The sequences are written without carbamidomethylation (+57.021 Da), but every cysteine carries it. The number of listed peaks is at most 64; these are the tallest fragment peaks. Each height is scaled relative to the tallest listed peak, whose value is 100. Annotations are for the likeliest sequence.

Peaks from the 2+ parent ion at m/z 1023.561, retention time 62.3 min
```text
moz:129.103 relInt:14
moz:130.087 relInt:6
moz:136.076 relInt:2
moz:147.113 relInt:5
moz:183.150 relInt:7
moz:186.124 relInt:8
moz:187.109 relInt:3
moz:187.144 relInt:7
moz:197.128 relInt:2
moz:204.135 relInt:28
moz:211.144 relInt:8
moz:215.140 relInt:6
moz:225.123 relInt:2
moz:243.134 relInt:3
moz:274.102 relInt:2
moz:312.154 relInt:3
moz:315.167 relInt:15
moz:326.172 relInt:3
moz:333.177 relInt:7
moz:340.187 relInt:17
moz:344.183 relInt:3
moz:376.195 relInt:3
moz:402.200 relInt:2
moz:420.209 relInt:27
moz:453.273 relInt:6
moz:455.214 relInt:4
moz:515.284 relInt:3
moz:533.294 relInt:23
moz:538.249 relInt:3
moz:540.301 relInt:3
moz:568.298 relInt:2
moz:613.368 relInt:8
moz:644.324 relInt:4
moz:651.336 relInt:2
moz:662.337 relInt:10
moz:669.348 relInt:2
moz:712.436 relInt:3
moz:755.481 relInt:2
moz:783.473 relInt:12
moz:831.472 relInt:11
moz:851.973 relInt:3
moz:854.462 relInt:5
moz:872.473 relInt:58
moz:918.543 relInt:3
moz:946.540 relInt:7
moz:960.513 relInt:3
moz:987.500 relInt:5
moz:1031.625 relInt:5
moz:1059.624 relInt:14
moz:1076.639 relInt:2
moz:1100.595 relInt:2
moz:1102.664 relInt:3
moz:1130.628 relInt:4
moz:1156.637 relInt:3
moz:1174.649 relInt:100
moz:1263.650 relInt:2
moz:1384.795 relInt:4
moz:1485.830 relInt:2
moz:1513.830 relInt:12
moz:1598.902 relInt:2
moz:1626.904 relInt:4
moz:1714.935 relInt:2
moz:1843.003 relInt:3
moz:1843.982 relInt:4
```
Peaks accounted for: 129.103 -> y1-H2O, 130.087 -> y1-NH3, 136.076 -> imm Y, 147.113 -> y1, 183.150 -> internal PL-CO, 186.124 -> y2-H2O, 187.109 -> y2-NH3, 187.144 -> a2, 197.128 -> b2-H2O, 204.135 -> y2, 211.144 -> internal PL, 215.140 -> b2, 225.123 -> internal LE-H2O, 243.134 -> internal LE, 274.102 -> internal SEG, 315.167 -> y3-H2O, 326.172 -> b3-H2O, 333.177 -> y3, 340.187 -> internal PLE, 344.183 -> b3, 402.200 -> y4-H2O, 420.209 -> y4, 453.273 -> internal PLEL, 455.214 -> internal DPLE, 515.284 -> y5-H2O, 533.294 -> y5, 540.301 -> internal PLELS, 613.368 -> b5, 644.324 -> y6-H2O, 662.337 -> y6, 669.348 -> internal PLELSE, 712.436 -> b6, 755.481 -> a7, 783.473 -> b7, 851.973 -> y15^2+, 854.462 -> y8-H2O, 872.473 -> y8, 918.543 -> a8, 946.540 -> b8, 987.500 -> y9, 1031.625 -> a9, 1059.624 -> b9, 1100.595 -> y10, 1156.637 -> b10-H2O, 1174.649 -> b10, 1263.650 -> y11, 1384.795 -> b12, 1485.830 -> a13, 1513.830 -> b13, 1626.904 -> b14, 1843.003 -> b16
Plausible peptides:
1) TLELRVAYLDPLELSEGK (99%)
Modifications: none | Formula: C92H152N22O30 | Calculated monoisotopic mass: 2045.1045 Da | Share of listed intensity explained: 91% | From protein: Basal cell adhesion molecule (BCAM, P50895) | Residues: 353-370 | Precursor neutral mass: 2045.107 Da | Order not shown by the fragments: T1-L2, L4-R5, P11-L12

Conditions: The sample was taken from Homo sapiens. The protease here was trypsin. Fragmentation technique: HCD.